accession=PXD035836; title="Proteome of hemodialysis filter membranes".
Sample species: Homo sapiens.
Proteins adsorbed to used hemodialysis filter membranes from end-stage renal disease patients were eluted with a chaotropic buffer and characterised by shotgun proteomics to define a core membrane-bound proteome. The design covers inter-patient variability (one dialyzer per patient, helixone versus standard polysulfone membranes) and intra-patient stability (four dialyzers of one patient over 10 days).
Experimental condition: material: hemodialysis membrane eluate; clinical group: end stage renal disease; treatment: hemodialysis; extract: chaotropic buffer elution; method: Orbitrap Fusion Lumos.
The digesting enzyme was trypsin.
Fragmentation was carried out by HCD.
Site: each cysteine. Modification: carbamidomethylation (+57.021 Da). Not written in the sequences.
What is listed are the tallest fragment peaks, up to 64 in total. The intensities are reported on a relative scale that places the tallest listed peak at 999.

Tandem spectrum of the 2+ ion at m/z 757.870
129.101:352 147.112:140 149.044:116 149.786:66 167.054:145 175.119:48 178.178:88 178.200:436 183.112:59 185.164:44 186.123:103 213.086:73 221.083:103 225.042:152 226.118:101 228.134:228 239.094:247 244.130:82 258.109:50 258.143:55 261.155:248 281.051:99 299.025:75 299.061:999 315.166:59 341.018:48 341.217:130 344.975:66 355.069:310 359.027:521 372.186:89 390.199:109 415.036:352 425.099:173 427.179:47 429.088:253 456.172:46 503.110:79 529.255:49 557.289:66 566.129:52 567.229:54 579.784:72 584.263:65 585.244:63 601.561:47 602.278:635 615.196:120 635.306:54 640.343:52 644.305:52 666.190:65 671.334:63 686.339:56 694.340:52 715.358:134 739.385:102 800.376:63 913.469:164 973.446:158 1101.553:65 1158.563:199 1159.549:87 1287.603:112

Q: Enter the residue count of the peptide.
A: Residue count: 14.

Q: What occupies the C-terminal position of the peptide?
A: Residue: lysine (K).

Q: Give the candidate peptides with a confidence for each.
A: GAVEGKEELPDENK
Probability correct: 99%

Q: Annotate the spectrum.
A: 129.101: y1-18, 147.112: y1, 228.134: b3, 244.130: y2-17, 261.155: y2, 315.166: internal EGK, 372.186: y3-18, 390.199: y3, 456.172: internal PDEN, 579.784: y10^2, 584.263: y5-18, 602.278: y5, 635.306: y11-18^2, 644.305: y11^2, 671.334: b7, 715.358: y6, 800.376: b8, 913.469: b9, 973.446: y8, 1158.563: y10, 1287.603: y11

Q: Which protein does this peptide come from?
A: Caveolae-associated protein 2 (CAVIN2, O95810), residues 178 to 191.